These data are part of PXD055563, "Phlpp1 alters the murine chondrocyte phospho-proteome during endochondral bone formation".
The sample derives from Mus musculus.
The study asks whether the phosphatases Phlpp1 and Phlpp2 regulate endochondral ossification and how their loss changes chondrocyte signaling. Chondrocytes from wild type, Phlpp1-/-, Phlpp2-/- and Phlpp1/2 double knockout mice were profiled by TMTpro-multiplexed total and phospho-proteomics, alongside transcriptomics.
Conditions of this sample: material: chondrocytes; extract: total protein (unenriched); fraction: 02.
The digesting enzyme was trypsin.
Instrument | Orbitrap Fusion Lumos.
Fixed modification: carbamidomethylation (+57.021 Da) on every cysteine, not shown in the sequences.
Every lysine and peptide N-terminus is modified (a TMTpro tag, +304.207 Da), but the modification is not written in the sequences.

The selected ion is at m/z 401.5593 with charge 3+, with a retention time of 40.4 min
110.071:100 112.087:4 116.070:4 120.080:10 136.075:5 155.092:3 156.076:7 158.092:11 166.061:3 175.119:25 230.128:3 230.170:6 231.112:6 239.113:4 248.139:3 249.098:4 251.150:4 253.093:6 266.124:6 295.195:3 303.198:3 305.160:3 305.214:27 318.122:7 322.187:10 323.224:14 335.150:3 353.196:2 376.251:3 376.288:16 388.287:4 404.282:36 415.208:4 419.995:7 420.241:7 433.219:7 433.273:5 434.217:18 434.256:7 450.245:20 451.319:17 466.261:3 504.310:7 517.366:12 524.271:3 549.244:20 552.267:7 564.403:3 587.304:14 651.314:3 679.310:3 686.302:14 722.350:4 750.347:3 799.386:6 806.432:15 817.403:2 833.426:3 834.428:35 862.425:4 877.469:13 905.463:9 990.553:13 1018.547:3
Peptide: VIHDVCR
Assignment confidence: 99%
PTMs: only the fixed ones; Chemical formula: C45[13C]7H88N14[15N]2O14S; Calculated mass: 1201.6562 Da; Precursor error: -0.1 ppm; Backbone bonds with an ion: 6 of 6; Protein's organism: Mus musculus; Residues whose order the peaks leave open: none
Interpreted peaks: y1 at 175.119 | y2 at 335.150 | y3 at 434.217 | y4 at 549.244 | y5 at 686.302 | y6 at 799.386 | b1 at 404.282 | b2 at 517.366 | y1-NH3 at 158.092 | y2-NH3 at 318.122 | a1 at 376.288 | internal IH at 251.150 | internal HD at 253.093 | imm H at 110.071 | imm R-NH3 at 112.087 | whole tag at 305.214